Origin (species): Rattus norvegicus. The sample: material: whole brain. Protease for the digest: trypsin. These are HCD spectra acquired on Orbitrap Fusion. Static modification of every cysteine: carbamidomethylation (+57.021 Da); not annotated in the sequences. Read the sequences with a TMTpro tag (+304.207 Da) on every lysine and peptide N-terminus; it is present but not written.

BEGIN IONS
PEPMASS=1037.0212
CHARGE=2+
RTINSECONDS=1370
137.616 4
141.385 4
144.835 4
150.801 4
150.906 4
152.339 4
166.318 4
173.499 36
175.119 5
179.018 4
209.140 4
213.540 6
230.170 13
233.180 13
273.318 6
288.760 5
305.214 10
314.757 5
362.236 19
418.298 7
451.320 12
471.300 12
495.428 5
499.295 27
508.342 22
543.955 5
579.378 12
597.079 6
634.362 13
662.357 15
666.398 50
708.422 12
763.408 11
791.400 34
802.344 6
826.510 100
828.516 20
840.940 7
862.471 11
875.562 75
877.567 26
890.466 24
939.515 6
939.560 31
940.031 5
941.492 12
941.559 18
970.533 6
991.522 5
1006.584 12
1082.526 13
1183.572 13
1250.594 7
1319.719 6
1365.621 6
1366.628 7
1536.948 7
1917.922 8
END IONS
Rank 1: GHYEVTGSDDEAGK (99%)
Mods: only the fixed ones
Precursor mass error: -1.4 ppm
Bond coverage: 11 of 13
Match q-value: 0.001
Precursor neutral mass: 2072.028 Da
Order not fixed by the main ion series: G7-D9
Fragment annotation:
ion	m/z
y(1)	451.320
y(2)	508.342
y(3)	579.378
y(4)	708.422
y(8)	1082.526
y(9)	1183.572
b(1)	362.236
b(2)	499.295
b(3)	662.357
b(4)	791.400
b(5)	890.466
b(6)	991.522
b(9)	1250.594
b(10)	1365.621
a(2)	471.300
a(3)	634.362
a(4)	763.408
a(5)	862.471
intact tag	305.214
b(10) isotope	1366.628